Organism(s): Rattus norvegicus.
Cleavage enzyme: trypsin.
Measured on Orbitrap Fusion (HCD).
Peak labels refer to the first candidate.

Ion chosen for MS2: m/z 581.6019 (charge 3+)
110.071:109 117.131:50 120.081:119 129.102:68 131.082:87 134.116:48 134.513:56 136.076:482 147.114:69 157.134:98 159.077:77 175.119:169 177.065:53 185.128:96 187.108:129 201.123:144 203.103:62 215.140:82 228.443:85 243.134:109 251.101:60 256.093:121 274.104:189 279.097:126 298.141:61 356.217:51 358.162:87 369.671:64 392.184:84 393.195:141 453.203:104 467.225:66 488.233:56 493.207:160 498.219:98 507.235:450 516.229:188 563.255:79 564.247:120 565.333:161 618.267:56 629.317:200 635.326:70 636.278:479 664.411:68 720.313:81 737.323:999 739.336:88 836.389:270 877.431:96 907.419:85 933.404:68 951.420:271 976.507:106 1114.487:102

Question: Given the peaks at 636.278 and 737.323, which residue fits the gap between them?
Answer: That is a gap of 101.045, so it matches threonine (T) (residue mass 101.048).

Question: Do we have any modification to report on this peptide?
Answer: None.

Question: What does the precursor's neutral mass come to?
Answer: 1741.784 Da, calculated as (m/z − 1.00728) × 3.

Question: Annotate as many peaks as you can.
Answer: 175.12 y1; 393.20 y3; 507.24 y4; 636.28 y5; 737.32 y6; 836.39 y7; 951.42 y8; 1114.49 y9; 159.08 b2; 274.10 b3; 516.23 b5; 629.32 b6; 907.42 b8; 618.27 y5-18; 933.40 y8-18; 256.09 b3-18; 498.22 b5-18; 131.08 a2; 488.23 a5; 201.12 internal-VT; 215.14 internal-LE-28; 243.13 internal-LE; 251.10 internal-YD-28; 279.10 internal-YD; 356.22 internal-LEL; 358.16 internal-DLE; 392.18 internal-LYD; 136.08 imm Y

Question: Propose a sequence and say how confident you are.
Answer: ASDLELYDVTENSMR [very high]

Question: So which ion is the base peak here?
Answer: That peak, m/z 737.323, is y6: the last 6 residues (TENSMR), charge 1+.

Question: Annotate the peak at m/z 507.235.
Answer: That peak, m/z 507.235, is y4: the last 4 residues (NSMR), charge 1+.